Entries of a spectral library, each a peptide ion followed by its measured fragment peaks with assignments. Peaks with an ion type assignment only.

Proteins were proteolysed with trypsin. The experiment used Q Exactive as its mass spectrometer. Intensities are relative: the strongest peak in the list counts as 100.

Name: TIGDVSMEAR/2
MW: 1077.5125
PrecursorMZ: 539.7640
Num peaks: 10
175.1184 8 y1
187.1438 100 a2
197.1277 2 b2-H2O
215.1390 10 b2
246.1548 10 y2
286.1401 2 int(IGD)
593.2757 12 y5
692.3376 21 y6
807.3574 3 y7
864.3858 63 y8
Assignment confidence: near certain, 99%

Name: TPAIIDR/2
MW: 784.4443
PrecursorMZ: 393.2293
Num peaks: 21
141.1022 25 int(PA-CO)
157.1335 7 int(AI-CO)
158.0926 3 y1-NH3
169.0971 30 int(PA)
171.1129 30 a2
175.1190 51 y1
181.0973 3 b2-H2O
185.1291 6 int(AI)
199.1080 17 b2
252.1346 8 b3-H2O
270.1447 11 b3
273.1194 10 y2-NH3
282.1809 4 int(PAI)
290.1450 2 y2
342.7053 38 y6++
386.2011 6 y3-NH3
403.2299 35 y3
499.2884 2 y4-NH3
516.3147 63 y4
587.3514 100 y5
684.4037 17 y6
Assignment confidence: near certain, 99%

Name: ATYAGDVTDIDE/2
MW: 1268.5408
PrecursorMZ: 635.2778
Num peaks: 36
102.0555 17 imm(E)
130.0497 23 y1-H2O
136.0756 63 imm(Y)
145.0968 5 a2
148.0603 65 y1
155.0806 3 b2-H2O
173.0914 5 b2
199.0709 6 int(TD-H2O)
201.1232 27 int(VT)
207.1116 4 int(YA-CO)
215.1027 3 int(DV)
217.0816 28 int(TD)
229.1186 22 int(DI)
235.1074 12 int(YA)
244.0919 10 int(AGD)
245.0759 28 y2-H2O
263.0868 100 y2
265.1181 4 int(TY)
272.1230 3 int(GDV)
298.1391 5 int(DVT-H2O)
316.1500 5 int(DVT)
318.1443 42 b3-H2O
330.1660 4 int(TDI)
336.1559 21 b3
343.1595 5 int(AGDV)
344.1449 5 int(DID)
373.1696 4 int(GDVT)
393.1780 3 int(TYAG)
407.2005 4 b4
431.1764 3 int(DVTD)
445.1894 12 int(TDID)
561.2300 12 b6-H2O
579.2465 18 b6
650.3130 4 a7
660.2933 19 b7-H2O
678.3027 5 b7
Assignment confidence: near certain, 99%

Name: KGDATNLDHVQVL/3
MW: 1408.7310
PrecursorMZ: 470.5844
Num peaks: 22
101.0715 5 imm(Q)
110.0717 48 imm(H)
132.1018 47 y1
186.1227 4 b2
231.1700 4 y2
301.1500 4 b3
372.1856 3 b4
399.1886 4 b8-H2O++
468.2162 14 b9-NH3++
473.2310 4 b5
476.7275 100 b9++
480.2198 5 int(NLDH)
526.2657 24 b10++
581.2854 4 b11-H2O++
581.7787 5 b11-NH3++
587.2731 4 b6
590.2899 27 b11++
700.3650 5 b7
798.3657 5 b8-NH3
815.3892 50 b8
934.4409 5 b9-H2O
952.4493 21 b9
Assignment confidence: near certain, 99%

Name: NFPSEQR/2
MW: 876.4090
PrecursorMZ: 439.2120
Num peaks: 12
120.0812 51 imm(F)
175.1193 16 y1
185.0924 4 int(PS)
234.1239 73 a2
286.1515 4 y2-NH3
303.1791 22 y2
308.6562 22 y5++
432.2239 5 y3
519.2529 31 y4
598.2940 5 y5-H2O
599.2788 8 y5-NH3
616.3048 100 y5
Assignment confidence: near certain, 99%